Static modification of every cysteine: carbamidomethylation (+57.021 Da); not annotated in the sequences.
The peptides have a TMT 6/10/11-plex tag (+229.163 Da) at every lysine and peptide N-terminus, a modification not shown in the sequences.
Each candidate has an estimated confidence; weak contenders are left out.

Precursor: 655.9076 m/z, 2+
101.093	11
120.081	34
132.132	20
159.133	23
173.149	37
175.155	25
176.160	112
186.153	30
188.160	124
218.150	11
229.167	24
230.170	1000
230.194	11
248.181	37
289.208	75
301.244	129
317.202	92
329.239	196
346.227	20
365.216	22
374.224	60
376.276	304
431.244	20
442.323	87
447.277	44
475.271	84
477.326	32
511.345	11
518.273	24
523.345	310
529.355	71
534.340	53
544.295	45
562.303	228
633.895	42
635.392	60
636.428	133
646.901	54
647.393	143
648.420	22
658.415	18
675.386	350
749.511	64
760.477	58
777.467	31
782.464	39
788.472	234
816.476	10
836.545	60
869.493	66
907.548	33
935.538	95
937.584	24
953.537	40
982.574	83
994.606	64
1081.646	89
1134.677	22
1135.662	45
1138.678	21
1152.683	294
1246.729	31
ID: SGTSLIFK [99%]
PTMs: only the fixed ones
Calculated monoisotopic mass: 1309.8011 Da
Bond coverage: 7 of 7
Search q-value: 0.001
Neutral mass: 1309.801 Da
Matched peaks: 230.170 [intact tag]; 675.386 [b5]; 523.345 [y2]; 376.276 [y1]; 788.472 [b6]; 562.303 [b4]; 647.393 [precursor-NH3++]; 636.428 [y3]; 935.538 [b7]; 317.202 [b1]; 475.271 [b3]; 289.208 [a1]; 749.511 [y4]; 994.606 [y7]; 374.224 [b2]; 836.545 [y5]; 760.477 [a6]; 646.901 [precursor-H2O++]; 544.295 [b4-H2O]; 447.277 [a3]; 120.081 [Imm-F]; 907.548 [a7]; 937.584 [y6]; 346.227 [a2]

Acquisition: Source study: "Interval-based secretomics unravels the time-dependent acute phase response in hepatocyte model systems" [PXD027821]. The sample was obtained from Homo sapiens. Recorded for this sample: material: secretome (cell culture supernatant). Cleaved with trypsin. Spectra from Q Exactive.